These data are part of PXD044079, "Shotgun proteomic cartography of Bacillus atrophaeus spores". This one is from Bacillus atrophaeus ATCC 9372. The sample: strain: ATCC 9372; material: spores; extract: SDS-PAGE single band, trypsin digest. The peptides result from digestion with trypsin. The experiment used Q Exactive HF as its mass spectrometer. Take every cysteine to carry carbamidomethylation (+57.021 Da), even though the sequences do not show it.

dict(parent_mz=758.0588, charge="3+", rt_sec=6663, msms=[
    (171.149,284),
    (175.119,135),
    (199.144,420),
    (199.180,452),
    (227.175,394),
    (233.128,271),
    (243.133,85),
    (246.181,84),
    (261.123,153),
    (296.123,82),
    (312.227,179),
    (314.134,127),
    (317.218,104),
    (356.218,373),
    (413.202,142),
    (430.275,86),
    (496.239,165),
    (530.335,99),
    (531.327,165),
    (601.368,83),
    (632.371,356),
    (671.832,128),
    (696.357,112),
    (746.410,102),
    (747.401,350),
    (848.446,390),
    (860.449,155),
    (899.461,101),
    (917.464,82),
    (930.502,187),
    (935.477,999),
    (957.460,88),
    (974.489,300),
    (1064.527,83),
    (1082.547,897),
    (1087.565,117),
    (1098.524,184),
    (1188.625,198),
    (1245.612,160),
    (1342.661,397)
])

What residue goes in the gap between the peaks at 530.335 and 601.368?
Gap: 71.033 | Match: alanine (A) | Residue mass: 71.037

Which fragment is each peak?
y1+ 175.119
y4+ 430.275
y5+ 531.327
y6+ 632.371
y7+ 747.401
y8+ 848.446
y9+ 935.477
y10+ 1082.547
y11+ 1245.612
y12+ 1342.661
y12++ 671.832
b2+ 199.144
b3+ 312.227
b5+ 530.335
b6+ 601.368
b10+ 930.502
y9-H2O+ 917.464
y10-H2O+ 1064.527
a2+ 171.149
int PY-CO 233.128
int PY 261.123

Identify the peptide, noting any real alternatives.
#1 VVIFAAGTGNPYFSTDTTAALR	99%

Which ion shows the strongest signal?
m/z 935.477 is y9+: the last 9 residues (STDTTAALR), charge 1+.

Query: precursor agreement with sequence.
Calculation gives m/z 758.0585, hence an error of +0.5 ppm.